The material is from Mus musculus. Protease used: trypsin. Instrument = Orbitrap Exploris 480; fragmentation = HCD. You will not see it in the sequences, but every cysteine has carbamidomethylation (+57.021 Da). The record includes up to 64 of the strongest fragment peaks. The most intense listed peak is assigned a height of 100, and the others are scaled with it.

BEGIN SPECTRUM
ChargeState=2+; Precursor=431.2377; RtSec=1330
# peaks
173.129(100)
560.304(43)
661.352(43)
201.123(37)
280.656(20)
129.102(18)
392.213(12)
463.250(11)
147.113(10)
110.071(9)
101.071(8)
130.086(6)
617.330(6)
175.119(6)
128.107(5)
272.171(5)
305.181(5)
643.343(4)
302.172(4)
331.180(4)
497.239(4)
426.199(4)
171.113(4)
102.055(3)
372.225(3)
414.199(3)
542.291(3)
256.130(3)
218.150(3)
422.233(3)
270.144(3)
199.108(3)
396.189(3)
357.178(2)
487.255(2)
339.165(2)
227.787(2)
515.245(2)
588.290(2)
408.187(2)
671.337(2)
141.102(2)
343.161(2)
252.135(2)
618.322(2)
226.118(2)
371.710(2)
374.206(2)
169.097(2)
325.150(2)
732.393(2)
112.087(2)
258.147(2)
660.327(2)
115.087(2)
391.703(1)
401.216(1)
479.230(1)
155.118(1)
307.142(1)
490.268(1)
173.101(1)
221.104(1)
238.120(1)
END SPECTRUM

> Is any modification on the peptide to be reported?
Modifications to report: none.

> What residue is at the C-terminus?
Residue: lysine (K).

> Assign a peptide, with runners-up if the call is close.
TVTPASSAK
Conf.: firm

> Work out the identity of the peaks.
173.129,a2
560.304,y6
661.352,y7
201.123,b2
280.656,y6++
129.102,y1-H2O
392.213,y4
463.250,y5
147.113,y1
130.086,y1-NH3
305.181,y3
643.343,y7-H2O
302.172,b3
331.180,y7++
171.113,int. TP-CO
414.199,int. PASSA
542.291,y6-H2O
256.130,int. PAS
218.150,y2
422.233,precursor-H2O++
270.144,int. TPA
199.108,int. TP
357.178,int. TPAS
141.102,int. PA-CO
343.161,int. PASS
252.135,int. TPA-H2O
371.710,y8-H2O++
374.206,y4-H2O
169.097,int. PA
238.120,int. PAS-H2O

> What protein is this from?
Dihydropyrimidinase-related protein 2 (Dpysl2, O08553), residues 512 to 520.